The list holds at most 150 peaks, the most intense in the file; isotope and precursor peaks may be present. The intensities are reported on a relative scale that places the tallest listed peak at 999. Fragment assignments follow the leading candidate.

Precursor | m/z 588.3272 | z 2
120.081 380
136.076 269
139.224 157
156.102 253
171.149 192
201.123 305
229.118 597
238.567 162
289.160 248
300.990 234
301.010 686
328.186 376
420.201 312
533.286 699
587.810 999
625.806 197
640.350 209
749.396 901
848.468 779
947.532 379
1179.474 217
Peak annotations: 289.160 (y2+ +NR), 749.396 (y5+ +K(lac)LM(ox)), 848.468 (y6+ +V), 947.532 (y7+ +V), 229.118 (b2+ +ID), 328.186 (b3+ +V), 201.123 (a2+)
Interpretation: IDVVK(lac)LM(ox)NR (fairly high, 90%)
PTMs: lactylation on K5 and oxidation on M7 | Elemental formula: C50H90N14O16S | Matched intensity: 42% | Backbone bonds with an ion: 4 of 8 | Protein: Translation elongation factor 2 (LOC113213389, A0A6J1T4J1) | Protein positions: 241-249 | Observed mass: 1174.640 Da | Residues whose order the peaks leave open: I1-D2, K5-M7, N8-R9

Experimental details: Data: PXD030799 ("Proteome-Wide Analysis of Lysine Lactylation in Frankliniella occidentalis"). Species sampled: Frankliniella sp. BIOUG14947-G11. The sample: material: whole insect; extract: anti-lactyllysine immunoaffinity enrichment. Enzyme: trypsin. Spectra from Q Exactive HF, fragmentation method HCD.